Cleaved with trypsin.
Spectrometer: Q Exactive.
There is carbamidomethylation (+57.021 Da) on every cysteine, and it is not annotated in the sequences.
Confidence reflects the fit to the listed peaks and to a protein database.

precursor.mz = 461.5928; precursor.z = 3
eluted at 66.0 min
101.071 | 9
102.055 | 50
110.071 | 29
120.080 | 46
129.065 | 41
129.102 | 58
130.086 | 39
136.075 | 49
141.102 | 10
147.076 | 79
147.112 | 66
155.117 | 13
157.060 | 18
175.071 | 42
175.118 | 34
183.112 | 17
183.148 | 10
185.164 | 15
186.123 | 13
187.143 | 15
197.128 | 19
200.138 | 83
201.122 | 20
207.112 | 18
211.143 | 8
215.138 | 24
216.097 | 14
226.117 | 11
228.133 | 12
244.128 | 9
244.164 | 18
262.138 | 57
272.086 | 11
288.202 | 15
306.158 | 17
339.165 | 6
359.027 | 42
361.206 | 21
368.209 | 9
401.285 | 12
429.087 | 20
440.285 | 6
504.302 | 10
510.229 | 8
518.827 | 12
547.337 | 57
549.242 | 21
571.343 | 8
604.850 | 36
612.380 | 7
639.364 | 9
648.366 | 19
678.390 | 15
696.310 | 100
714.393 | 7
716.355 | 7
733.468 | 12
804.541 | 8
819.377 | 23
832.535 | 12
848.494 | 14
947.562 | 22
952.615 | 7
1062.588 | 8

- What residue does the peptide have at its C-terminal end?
  Lysine, K.

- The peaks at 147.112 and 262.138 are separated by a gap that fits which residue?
  The difference is 115.026, which corresponds to aspartate (D), residue mass 115.027.

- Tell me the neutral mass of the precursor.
  1381.757 Da [(m/z − 1.00728) × 3].

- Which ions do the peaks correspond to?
  147.112	y1
262.138	y2
361.206	y3
571.343	y5
518.827	y9^2+
547.337	y10^2+
604.850	y11^2+
648.366	y12^2+
175.071	b2
129.102	y1-18
130.086	y1-17
244.128	y2-18
639.364	y12-18^2+
157.060	b2-18
272.086	b3-18
147.076	a2

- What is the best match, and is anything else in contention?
  SSDGPVRLPIVDK
Match confidence: 0.99
Alternative assignments: none close

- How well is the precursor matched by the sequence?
  Calculation gives m/z 461.5928, hence an error of 0.0 ppm.